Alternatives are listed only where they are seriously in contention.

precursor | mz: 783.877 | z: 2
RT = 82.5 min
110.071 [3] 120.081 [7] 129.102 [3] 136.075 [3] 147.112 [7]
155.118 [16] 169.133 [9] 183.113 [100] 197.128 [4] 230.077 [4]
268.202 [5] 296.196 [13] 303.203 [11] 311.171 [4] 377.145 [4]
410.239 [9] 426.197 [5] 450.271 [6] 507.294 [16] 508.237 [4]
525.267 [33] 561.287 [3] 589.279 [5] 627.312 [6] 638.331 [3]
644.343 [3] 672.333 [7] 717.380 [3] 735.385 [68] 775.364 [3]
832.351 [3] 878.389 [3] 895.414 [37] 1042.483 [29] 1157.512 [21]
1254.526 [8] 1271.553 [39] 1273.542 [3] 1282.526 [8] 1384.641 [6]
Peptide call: [Delta:H(2)C(2)]-VGINDFC[Carbamidomethyl]PMGFGVK, probability 0.85
Theoretical neutral mass: 1565.7371 Da
Matched intensity: 89%
Bond coverage: 11 of 13
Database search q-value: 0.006
Species: Rattus norvegicus
Neutral mass: 1565.739 Da
Residues the ladder does not order: V1-G2, G12-V13
Labelled peaks: {"147.112": "y1", "303.203": "y3", "450.271": "y4", "507.294": "y5", "638.331": "y6", "735.385": "y7", "895.414": "y8", "1042.483": "y9", "1157.512": "y10", "1271.553": "y11", "1384.641": "y12", "183.113": "b2", "296.196": "b3", "410.239": "b4", "525.267": "b5", "672.333": "b6", "129.102": "y1-H2O", "878.389": "y8-NH3", "1254.526": "y11-NH3", "508.237": "b5-NH3", "155.118": "a2", "268.202": "a3", "644.343": "a6", "775.364": "precursor-NH3²⁺", "230.077": "int(ND)", "377.145": "int(NDF)", "589.279": "int(PMGFGV)", "120.081": "F immonium"}

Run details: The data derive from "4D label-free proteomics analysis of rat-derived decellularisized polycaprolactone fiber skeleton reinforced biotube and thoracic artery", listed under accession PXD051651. Sampled organism(s): Rattus norvegicus. Sample conditions: material: decellularized polycaprolactone fiber reinforced biotube. For digestion, trypsin was used. Mass spectrometer: Orbitrap Fusion. Fragmentation method: HCD.